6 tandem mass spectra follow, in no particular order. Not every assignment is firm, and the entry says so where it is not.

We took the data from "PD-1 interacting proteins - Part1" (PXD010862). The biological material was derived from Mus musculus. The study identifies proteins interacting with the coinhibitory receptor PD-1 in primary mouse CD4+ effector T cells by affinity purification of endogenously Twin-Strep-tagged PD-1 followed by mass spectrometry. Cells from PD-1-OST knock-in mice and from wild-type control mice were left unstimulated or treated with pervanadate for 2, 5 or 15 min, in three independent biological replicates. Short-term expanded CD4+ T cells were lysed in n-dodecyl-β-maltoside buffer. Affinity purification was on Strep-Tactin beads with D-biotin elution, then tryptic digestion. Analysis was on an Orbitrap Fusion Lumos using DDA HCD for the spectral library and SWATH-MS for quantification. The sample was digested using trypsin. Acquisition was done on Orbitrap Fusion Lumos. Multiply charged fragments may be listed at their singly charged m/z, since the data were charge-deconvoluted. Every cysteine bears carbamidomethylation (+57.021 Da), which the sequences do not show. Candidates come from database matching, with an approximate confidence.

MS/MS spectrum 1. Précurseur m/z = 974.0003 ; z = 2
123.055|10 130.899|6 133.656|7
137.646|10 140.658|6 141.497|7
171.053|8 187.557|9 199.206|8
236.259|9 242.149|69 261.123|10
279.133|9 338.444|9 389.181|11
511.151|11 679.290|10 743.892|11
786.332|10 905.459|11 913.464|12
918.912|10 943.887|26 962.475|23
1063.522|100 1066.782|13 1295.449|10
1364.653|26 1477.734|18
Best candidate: LQVELDSVTGLLSQS[+27.9949]DSK [unlikely] / LQVELDSVTGLLSQSDS[+27.9949]K [unlikely] / LQVELDSVTGLLS[+27.9949]QSDSK [unlikely]
Fragment matches (top candidate): 242.149: b2, 679.290: y6, 905.459: y8, 962.475: y9, 1063.522: y10, 1364.653: y13, 1477.734: y14

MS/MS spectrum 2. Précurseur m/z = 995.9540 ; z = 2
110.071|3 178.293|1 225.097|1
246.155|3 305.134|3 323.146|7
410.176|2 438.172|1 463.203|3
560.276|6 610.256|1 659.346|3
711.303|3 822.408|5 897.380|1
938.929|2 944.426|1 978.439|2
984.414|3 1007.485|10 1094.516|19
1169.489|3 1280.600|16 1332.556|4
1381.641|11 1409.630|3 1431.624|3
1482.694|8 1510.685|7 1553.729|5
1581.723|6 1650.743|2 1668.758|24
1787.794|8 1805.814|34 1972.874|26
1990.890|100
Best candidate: NAHSAT[+27.9949]TWSGQYVGGAEAR [likely] / NAHS[+27.9949]ATTWSGQYVGGAEAR [unlikely]
Fragment matches (top candidate): 110.071: H immonium, 225.097: internal HS, 246.155: y2, 305.134: b3-H2O, 323.146: b3, 410.176: b4, 463.203: b5-H2O, 560.276: y6, 610.256: b6, 659.346: y7, 711.303: b7, 822.408: y8, 897.380: b8, 938.929: y18^2, 984.414: b9, 1007.485: y10, 1094.516: y11, 1169.489: b11, 1280.600: y12, 1332.556: b12, 1381.641: y13, 1431.624: b13, 1510.685: y14, 1581.723: y15, 1650.743: y16-H2O, 1668.758: y16, 1787.794: y17-H2O, 1805.814: y17, 1990.890: parent

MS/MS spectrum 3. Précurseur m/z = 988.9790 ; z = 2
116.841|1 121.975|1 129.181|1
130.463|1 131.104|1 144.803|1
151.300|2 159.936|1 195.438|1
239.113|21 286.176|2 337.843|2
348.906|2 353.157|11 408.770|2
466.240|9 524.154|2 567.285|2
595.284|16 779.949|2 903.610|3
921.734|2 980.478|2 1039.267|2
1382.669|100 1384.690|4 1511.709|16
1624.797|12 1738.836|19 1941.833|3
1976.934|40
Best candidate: THNLEPYFESFIN[-17.0265]NLR [unlikely] / THNLEPYFESFINN[-17.0265]LR [unlikely]
Fragment matches (top candidate): 239.113: b2, 353.157: b3, 466.240: b4, 567.285: a5, 595.284: b5, 1382.669: y11, 1511.709: y12, 1624.797: y13, 1738.836: y14, 1976.934: parent

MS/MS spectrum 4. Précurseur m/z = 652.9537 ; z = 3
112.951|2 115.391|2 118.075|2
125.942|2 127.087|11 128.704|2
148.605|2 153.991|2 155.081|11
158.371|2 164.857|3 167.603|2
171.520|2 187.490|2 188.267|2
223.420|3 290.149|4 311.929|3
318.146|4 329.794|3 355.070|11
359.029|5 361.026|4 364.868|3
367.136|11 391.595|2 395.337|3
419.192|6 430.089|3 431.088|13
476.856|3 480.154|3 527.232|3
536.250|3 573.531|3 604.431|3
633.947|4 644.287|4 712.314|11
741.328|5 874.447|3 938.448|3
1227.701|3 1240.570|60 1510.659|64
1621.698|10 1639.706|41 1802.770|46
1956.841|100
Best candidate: GPYESGSGHSSGLGHQES[+27.9949]R [possible]
Fragment matches: 127.087: a2, 155.081: b2, 290.149: y2, 318.146: b3, 419.192: y3, 633.947: y18^3, 712.314: y14^2, 741.328: y6, 1510.659: y15, 1621.698: y16-H2O, 1639.706: y16, 1802.770: y17, 1956.841: parent

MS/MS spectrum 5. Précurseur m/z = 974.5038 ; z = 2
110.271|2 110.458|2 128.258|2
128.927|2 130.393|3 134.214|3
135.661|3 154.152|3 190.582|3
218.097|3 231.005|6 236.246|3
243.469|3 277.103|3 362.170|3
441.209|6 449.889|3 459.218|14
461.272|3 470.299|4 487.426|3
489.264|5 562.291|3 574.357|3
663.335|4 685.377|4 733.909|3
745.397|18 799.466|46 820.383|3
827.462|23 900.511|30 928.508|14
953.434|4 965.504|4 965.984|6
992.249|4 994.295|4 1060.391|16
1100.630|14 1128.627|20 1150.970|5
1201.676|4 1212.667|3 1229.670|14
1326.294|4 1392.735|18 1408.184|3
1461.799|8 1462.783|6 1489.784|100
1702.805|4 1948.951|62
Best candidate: LSGSNPYTTVT[+27.9949]PQIINSK [unlikely] / LSGSNPYTT[+27.9949]VTPQIINSK [unlikely]
Fragment matches (top candidate): 362.170: internal PYT, 441.209: b5-H2O, 459.218: b5, 461.272: y4, 574.357: y5, 745.397: y13^2, 799.466: y7, 820.383: b8, 928.508: y8, 965.504: parent-H2O^2, 965.984: parent-NH3^2, 1128.627: y10, 1229.670: y11, 1392.735: y12, 1489.784: y13

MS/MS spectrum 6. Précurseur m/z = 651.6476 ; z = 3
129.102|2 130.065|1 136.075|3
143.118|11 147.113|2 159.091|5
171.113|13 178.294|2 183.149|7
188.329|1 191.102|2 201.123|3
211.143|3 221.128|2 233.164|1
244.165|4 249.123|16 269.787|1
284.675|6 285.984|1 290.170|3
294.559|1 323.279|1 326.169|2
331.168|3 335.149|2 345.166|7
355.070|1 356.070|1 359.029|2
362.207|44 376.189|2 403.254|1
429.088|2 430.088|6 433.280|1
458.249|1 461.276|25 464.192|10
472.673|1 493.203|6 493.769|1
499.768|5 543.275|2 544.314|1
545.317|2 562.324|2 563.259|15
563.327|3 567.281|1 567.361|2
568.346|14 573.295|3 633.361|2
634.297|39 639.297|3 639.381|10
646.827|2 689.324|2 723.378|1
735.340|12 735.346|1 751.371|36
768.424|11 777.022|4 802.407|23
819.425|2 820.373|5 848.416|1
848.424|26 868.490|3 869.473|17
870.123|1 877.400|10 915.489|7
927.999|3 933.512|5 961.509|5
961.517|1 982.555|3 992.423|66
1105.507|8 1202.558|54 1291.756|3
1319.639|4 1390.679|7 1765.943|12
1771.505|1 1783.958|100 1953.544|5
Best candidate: HKQEDIPIS[+27.9949]GWAVECR [probable]
Molecular formula: C84H129N25O27S; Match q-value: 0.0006
Fragment matches: 159.091: W immonium, 326.169: internal DIP, 335.149: y2, 376.189: b6^2, 464.192: y3, 563.259: y4, 567.281: b10^2, 634.297: y5, 723.378: a6, 751.371: b6, 820.373: y6, 848.424: b7, 877.400: y7, 933.512: a8, 961.509: b8, 992.423: y8, 1105.507: y9, 1202.558: y10, 1319.639: b11, 1390.679: b12